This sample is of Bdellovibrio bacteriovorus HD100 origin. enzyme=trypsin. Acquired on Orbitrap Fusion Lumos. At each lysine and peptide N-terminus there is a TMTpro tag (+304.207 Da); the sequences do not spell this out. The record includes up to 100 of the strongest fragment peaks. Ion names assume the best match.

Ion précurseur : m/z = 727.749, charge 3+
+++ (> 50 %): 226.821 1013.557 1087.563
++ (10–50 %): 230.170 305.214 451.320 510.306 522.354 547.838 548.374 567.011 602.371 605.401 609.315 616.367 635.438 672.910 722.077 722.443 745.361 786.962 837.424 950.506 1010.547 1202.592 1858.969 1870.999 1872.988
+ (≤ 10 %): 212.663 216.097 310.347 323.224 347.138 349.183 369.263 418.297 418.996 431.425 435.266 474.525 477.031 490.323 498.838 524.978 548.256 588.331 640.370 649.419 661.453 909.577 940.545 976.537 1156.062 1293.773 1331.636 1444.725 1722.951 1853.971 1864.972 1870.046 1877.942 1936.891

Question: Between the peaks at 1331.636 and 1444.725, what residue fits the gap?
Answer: Gap 113.089: leucine or isoleucine (L/I), residue mass 113.084.

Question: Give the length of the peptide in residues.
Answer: Length: 12 residues.

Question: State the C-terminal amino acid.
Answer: Arginine, i.e. R.

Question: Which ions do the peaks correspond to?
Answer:
1087.563 y8
547.838 b4++
616.367 b5++
837.424 y6
609.315 y4
672.910 b6++
950.506 y7
305.214 intact tag
1202.592 y9
722.443 b7++
786.962 b8++
722.077 parent-NH3+++
1331.636 y10
1444.725 y11
490.323 b3++
369.263 b1++

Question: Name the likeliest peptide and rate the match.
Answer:
- KLEDHIVEFWTR, 0.99

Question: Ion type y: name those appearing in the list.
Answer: y4, y6, y7, y8, y9, y10 and y11.

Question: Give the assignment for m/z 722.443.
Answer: m/z 722.443 = b7++; the first 7 residues (KLEDHIV), charge 2+.

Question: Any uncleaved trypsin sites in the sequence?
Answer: Missed cleavage count: 1; located after K1.

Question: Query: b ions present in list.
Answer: b1, b3, b4, b5, b6, b7 and b8.